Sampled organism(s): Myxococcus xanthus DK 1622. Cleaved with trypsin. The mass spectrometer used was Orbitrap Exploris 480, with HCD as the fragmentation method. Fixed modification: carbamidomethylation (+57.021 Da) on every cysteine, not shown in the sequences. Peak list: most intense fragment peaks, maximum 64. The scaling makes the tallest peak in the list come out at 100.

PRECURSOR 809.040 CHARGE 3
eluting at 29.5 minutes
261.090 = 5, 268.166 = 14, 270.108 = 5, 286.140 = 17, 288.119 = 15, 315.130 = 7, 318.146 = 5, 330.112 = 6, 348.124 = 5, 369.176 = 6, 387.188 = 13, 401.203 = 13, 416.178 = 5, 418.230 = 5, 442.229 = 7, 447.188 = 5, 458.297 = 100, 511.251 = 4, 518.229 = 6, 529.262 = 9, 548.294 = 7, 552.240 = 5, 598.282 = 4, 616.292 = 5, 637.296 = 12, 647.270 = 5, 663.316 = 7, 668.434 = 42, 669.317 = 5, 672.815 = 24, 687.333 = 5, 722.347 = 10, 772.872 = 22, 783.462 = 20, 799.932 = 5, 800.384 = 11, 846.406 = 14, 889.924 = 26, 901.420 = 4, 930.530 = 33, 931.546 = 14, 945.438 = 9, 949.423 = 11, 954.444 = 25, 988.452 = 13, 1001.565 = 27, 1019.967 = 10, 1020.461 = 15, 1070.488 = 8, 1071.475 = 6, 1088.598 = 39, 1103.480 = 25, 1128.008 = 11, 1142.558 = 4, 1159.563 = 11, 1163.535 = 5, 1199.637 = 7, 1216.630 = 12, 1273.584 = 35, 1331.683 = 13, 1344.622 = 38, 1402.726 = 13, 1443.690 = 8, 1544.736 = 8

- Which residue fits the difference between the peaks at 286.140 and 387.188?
  Subtraction gives 101.048, which matches the residue mass of threonine (T) (101.048).

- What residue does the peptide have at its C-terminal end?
  Arginine, symbol R.

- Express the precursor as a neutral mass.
  2424.098 Da; that is (m/z − 1.00728) times 3.

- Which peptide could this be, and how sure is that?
  - VADTMESFTVAGIDSTHDEMLR: secure

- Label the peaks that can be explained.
  261.090 -> int. ME, 270.108 -> int. ADT-H2O, 286.140 -> b3, 288.119 -> int. ADT, 330.112 -> int. DTM-H2O, 348.124 -> int. DTM, 369.176 -> b4-H2O, 387.188 -> b4, 518.229 -> b5, 552.240 -> y9²⁺, 637.296 -> y11²⁺, 647.270 -> b6, 663.316 -> y5, 672.815 -> y12²⁺, 722.347 -> y13²⁺, 772.872 -> y14²⁺, 846.406 -> y15²⁺, 889.924 -> y16²⁺, 901.420 -> y7, 945.438 -> y17-H2O²⁺, 954.444 -> y17²⁺, 988.452 -> y8, 1019.967 -> y18²⁺, 1020.461 -> y18²⁺ 13C, 1070.488 -> y19²⁺, 1103.480 -> y9, 1128.008 -> y20²⁺, 1273.584 -> y11, 1344.622 -> y12, 1443.690 -> y13, 1544.736 -> y14
Likely co-fragmented peptide: LTADQSAFDPIPLTK/2 at m/z 808.93, with 401.203 -> b4, 458.297 -> y4, 529.262 -> b5, 616.292 -> b6, 668.434 -> y6, 687.333 -> b7, 783.462 -> y7, 930.530 -> y8, 949.423 -> b9, 1001.565 -> y9, 1088.598 -> y10, 1159.563 -> b11, 1331.683 -> y12, 1402.726 -> y13